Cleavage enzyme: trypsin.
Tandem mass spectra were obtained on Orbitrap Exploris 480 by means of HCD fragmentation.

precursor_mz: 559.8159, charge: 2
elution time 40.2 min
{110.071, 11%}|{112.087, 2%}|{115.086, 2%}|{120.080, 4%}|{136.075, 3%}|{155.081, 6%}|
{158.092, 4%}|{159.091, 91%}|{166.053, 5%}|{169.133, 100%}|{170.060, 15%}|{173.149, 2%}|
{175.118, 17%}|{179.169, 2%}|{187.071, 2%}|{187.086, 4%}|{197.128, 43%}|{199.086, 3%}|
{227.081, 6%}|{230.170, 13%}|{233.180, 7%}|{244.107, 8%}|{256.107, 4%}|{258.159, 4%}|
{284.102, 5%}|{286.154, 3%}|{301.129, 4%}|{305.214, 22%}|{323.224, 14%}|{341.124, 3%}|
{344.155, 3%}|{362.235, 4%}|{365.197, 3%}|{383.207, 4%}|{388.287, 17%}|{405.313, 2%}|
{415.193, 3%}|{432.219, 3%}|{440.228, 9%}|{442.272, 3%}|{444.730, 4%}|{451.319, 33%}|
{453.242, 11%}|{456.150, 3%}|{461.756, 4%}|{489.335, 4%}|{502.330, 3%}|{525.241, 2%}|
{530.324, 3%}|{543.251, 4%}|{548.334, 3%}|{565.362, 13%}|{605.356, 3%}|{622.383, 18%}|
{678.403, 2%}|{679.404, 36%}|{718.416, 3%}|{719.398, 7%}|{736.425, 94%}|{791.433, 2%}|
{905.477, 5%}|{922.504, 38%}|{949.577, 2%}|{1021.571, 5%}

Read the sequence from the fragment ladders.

The precursor at m/z 559.8159, charge 2+, has a neutral mass of 1117.617 Da.

With water plus a proton (19.018) as the starting point, the y ladder from the C-terminus reads:
y1 451.319: +432.301 = K(+304.21)
y2 565.362: +114.043 = N
y3 622.383: +57.021 = G
y4 679.404: +57.021 = G
y5 736.425: +57.021 = G
y6 922.504: +186.079 = W
y7 1021.571: +99.067 = V
Whole peptide (MH+) minus the last y ion: 97.05 = P

The b ions, taken from the N-terminus, build up from a proton (1.007):
b2 197.128: +196.121 = possibly P + V
b3 383.207: +186.079 = W
b4 440.228: +57.021 = G

The sequence assigned to this spectrum is PVWGGGNK[TMTpro], and its computed mass is 1117.620 Da.

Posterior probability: 99%
What each peak is: imm. W = 159.091 | a2 = 169.133 | b2 = 197.128 | internal WG = 244.107 | internal VW-CO = 258.159 | internal VW = 286.154 | internal WGG = 301.129 | intact tag = 305.214 | b3-H2O = 365.197 | b3 = 383.207 | b4 = 440.228 | y1 = 451.319 | y6-NH3++ = 453.242 | y6++ = 461.756 | y2-NH3 = 548.334 | y2 = 565.362 | y3-NH3 = 605.356 | y3 = 622.383 | y4 = 679.404 | y5-NH3 = 719.398 | y5 = 736.425 | y6-NH3 = 905.477 | y6 = 922.504 | y7 = 1021.571